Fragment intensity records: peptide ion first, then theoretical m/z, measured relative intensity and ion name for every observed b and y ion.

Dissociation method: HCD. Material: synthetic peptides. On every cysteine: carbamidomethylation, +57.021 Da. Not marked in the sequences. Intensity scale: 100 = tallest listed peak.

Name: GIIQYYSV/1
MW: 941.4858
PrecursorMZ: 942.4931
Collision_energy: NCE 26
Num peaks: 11
171.113 8 b2
205.118 14 y2
284.197 44 b3
368.182 7 y3
412.255 46 b4
531.245 23 y4
575.319 100 b5
659.304 34 y5
738.382 72 b6
772.388 15 y6
825.414 20 b7

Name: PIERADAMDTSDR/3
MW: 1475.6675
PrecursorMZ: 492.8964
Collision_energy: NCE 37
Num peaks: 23
175.119 69 y1
211.144 8 b2
248.648 2 b4^2
284.166 1 b5^2
290.146 6 y2
341.680 32 b6^2
377.178 24 y3
478.226 91 y4
496.288 3 b4
500.232 2 b9^2
567.325 1 b5
569.251 17 y10^2
593.253 71 y5
633.773 60 y11^2
682.352 61 b6
690.315 100 y12^2
724.293 17 y6
753.389 43 b7
795.330 27 y7
884.429 4 b8
910.357 8 y8
981.394 14 y9
999.456 7 b9

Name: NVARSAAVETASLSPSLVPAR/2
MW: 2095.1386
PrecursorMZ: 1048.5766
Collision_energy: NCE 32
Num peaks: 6
175.119 100 y1
343.209 100 y3
898.474 50 b9
1026.594 100 y10
1198.679 50 y12
1655.896 50 y17

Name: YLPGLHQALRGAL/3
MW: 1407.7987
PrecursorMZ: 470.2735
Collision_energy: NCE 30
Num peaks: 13
277.155 7 b2
405.219 6 b7^2
416.262 2 y4
433.254 15 y8^2
489.796 4 y9^2
518.307 11 y10^2
529.346 4 y5
566.833 100 y11^2
600.383 11 y6
623.375 3 y12^2
728.441 16 y7
865.500 6 y8
1035.606 2 y10

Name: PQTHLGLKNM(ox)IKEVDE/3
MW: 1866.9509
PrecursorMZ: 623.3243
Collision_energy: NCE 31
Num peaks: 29
148.060 100 y1
226.119 69 b2
263.087 72 y2
317.669 9 b6^2
327.166 19 b3
362.156 6 y3
374.211 3 b7^2
438.259 16 b8^2
464.225 25 b4
495.280 12 b9^2
561.279 12 y9^2
568.798 12 b10^2
577.309 22 b5
619.293 22 y5
625.340 16 b11^2
634.331 19 b6
646.332 16 y11^2
689.387 12 b12^2
702.874 19 y12^2
732.377 25 y6
747.415 31 b7
753.909 28 b13^2
771.403 31 y13^2
803.443 25 b14^2
821.927 41 y14^2
860.956 25 b15^2
885.956 9 y15^2
993.456 16 y8
1121.551 6 y9

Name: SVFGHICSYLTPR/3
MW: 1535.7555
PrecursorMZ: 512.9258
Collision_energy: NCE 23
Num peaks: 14
187.108 16 b2
272.172 3 y2
373.219 7 y3
486.303 8 y4
573.790 7 y9^2
602.301 8 y10^2
649.367 2 y5
675.835 100 y11^2
725.369 2 y12^2
736.399 3 y6
888.403 1 b8
896.429 4 y7
1009.514 2 y8
1051.467 1 b9